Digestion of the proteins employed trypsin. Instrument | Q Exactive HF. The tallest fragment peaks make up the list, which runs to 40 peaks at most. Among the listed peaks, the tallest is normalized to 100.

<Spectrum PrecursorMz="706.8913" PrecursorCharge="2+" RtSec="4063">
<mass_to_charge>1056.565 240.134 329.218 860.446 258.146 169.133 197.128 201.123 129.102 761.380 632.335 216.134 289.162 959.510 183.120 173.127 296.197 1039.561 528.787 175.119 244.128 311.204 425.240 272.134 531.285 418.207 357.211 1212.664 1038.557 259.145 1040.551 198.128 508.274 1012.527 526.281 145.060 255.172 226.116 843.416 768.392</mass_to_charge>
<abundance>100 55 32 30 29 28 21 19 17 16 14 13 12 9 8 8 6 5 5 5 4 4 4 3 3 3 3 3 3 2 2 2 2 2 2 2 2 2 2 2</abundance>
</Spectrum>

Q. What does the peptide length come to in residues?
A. It contains 13 residues.

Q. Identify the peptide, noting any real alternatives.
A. ISGVPVVETLENR
Estimated probability: 99%

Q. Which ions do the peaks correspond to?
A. 145.060 internal-SG, 169.133 internal-VP-28, 173.127 a2, 175.119 y1, 197.128 internal-VP, 201.123 b2, 226.116 internal-SGV-18, 240.134 b3-18, 244.128 internal-SGV, 258.146 b3, 272.134 y2-17, 289.162 y2, 296.197 internal-VPV, 329.218 a4, 357.211 b4, 418.207 y3, 425.240 internal-PVVE, 528.787 y9^2+, 531.285 y4, 632.335 y5, 761.380 y6, 843.416 y7-17, 860.446 y7, 959.510 y8, 1038.557 y9-18, 1039.561 y9-17, 1056.565 y9, 1212.664 y11

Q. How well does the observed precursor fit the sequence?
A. Expected m/z 706.8908; deviation +0.7 ppm.

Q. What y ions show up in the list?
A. y1, y2, y3, y4, y5, y6, y7, y8, y9 and y11.

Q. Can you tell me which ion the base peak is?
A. m/z 1056.565 is y9: the last 9 residues (PVVETLENR), charge 1+.

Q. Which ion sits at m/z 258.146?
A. m/z 258.146 is b3: the first 3 residues (ISG), charge 1+.